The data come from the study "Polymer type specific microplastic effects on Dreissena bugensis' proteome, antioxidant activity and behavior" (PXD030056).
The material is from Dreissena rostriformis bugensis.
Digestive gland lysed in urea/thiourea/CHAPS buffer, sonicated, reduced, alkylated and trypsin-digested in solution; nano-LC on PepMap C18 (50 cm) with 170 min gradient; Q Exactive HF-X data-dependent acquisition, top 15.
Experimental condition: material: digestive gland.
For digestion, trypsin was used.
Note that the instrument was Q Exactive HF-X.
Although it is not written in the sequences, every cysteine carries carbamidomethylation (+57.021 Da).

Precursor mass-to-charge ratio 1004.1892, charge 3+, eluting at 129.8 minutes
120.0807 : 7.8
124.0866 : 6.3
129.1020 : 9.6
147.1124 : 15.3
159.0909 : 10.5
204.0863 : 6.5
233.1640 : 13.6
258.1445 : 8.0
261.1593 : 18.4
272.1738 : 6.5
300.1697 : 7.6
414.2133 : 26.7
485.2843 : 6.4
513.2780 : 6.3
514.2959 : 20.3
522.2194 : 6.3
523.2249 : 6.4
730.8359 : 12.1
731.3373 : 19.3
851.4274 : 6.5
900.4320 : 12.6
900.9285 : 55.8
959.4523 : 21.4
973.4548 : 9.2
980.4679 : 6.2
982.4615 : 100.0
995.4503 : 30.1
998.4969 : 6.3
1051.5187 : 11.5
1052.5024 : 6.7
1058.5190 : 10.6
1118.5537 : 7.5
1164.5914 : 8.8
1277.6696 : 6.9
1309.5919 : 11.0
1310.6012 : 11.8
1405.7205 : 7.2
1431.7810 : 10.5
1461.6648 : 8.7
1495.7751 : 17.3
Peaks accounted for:
| m/z | ion |
|---|---|
| 514.2959 | y4 |
| 851.4274 | y7 |
| 980.4679 | y8 |
| 1051.5187 | y9 |
| 1164.5914 | y10 |
| 1277.6696 | y11 |
| 1405.7205 | y12 |
| 1118.5537 | y20++ |
| 261.1593 | b2 |
| 233.1640 | a2 |
| 998.4969 | prec-NH3+++ |
| 120.0807 | immonium F |
Top candidate: IFVSSGAITVNNDSTVQLLAEEAHPLER
Assignment confidence: 90%
Modified residues: none
Molecular formula: C131H212N36O45
Calculated monoisotopic mass: 3009.5407 Da
Precursor mass error: +1.7 ppm
Backbone bonds with an ion: 9 of 27
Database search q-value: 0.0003
Neutral mass: 3009.546 Da
Residues whose order the peaks leave open: I1-F2, V3-I8, T9-V16, E22-H24, P25-R28